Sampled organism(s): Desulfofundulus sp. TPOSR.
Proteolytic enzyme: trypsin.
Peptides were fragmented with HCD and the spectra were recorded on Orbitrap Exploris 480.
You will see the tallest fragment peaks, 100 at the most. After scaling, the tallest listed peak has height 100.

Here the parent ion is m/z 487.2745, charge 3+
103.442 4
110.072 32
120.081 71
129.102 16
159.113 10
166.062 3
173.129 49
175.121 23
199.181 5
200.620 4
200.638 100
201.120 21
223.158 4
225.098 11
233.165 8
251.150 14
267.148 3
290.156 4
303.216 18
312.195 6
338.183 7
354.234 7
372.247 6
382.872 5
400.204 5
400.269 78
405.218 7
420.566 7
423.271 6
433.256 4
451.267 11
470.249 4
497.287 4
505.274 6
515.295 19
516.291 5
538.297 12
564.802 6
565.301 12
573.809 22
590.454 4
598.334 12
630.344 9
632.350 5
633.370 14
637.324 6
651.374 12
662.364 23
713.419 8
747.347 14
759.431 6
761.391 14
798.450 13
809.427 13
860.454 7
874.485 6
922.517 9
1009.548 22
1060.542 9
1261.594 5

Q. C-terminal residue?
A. R, that is, arginine.

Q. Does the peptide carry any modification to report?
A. Modifications to report: none.

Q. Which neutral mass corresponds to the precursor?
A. Take the m/z, subtract 1.00728, multiply what remains by 3, and you get 1458.802 Da.

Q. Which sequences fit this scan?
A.
#1 SLLHSLFFDPKR (very high)

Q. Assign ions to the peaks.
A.
- y(1), 175.121
- y(2), 303.216
- y(3), 400.269
- y(3)^2+, 200.638
- y(4), 515.295
- y(5), 662.364
- y(6), 809.427
- y(6)^2+, 405.218
- y(7), 922.517
- y(8), 1009.548
- y(8)^2+, 505.274
- y(9)^2+, 573.809
- y(9)^3+, 382.872
- y(10)^2+, 630.344
- y(10)^3+, 420.566
- b(2), 201.120
- b(4), 451.267
- b(5), 538.297
- b(6), 651.374
- b(7), 798.450
- b(9), 1060.542
- y(4)-H2O, 497.287
- y(9)-H2O^2+, 564.802
- y(9)-NH3^2+, 565.301
- b(4)-H2O, 433.256
- b(6)-H2O, 633.370
- a(2), 173.129
- a(4), 423.271
- internal HS, 225.098
- internal LH, 251.150
- internal LHS, 338.183
- imm(H), 110.072
- imm(F), 120.081